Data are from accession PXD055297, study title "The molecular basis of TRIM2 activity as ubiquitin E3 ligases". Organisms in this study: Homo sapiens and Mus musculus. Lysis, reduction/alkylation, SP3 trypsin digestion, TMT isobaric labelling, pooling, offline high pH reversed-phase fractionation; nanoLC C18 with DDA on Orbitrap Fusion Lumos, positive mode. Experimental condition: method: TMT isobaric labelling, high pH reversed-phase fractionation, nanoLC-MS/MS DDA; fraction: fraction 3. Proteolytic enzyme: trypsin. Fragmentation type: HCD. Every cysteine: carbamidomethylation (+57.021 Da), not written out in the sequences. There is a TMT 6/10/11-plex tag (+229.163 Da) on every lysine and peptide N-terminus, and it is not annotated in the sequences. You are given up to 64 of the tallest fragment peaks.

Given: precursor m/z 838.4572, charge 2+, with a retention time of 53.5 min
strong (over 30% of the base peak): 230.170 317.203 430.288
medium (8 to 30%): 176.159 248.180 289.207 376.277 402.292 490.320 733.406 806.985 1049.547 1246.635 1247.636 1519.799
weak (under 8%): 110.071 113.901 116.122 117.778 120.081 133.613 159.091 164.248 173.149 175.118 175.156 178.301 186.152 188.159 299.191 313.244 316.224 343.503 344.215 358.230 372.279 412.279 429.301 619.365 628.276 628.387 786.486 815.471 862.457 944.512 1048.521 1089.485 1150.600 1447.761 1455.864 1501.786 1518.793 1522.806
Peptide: SLPTWENENK (99%)
Modifications: only the fixed ones
Monoisotopic mass: 1674.8983 Da
Precursor mass error: +0.9 ppm
Matched intensity: 62%
Backbone bonds with an ion: 8 of 9
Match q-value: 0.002
Protein: Cellular retinoic acid-binding protein 1 (Crabp1, P62965)
Location: 84-93
Precursor neutral mass: 1674.900 Da
Interpreted peaks: y1 = 376.277; y2 = 490.320; y3 = 619.365; y4 = 733.406; y5 = 862.457; y6 = 1048.521; y8 = 1246.635; b1 = 317.203; b2 = 430.288; b4 = 628.387; b2-H2O = 412.279; a1 = 289.207; a2 = 402.292; internal-PTWEN = 628.276; imm. W = 159.091; cleaved tag = 230.170